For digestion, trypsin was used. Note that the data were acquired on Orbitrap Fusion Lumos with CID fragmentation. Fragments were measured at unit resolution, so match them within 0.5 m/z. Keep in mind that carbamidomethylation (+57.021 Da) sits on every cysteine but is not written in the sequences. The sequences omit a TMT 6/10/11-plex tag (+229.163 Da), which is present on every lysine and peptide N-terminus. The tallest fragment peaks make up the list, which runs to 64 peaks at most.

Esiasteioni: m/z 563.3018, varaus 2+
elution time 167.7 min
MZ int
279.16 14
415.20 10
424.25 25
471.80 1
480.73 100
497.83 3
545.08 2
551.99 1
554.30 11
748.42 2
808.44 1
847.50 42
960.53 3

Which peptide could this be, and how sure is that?
1. DTQSSVLF	99%

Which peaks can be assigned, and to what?
847.50: b6, 279.16: y2, 554.30: parent-H2O++, 960.53: b7, 748.42: b5

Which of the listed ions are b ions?
b5, b6 and b7.

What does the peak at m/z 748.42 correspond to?
The ion at m/z 748.42 is b5, corresponding to the first 5 residues (DTQSS), charge 1+.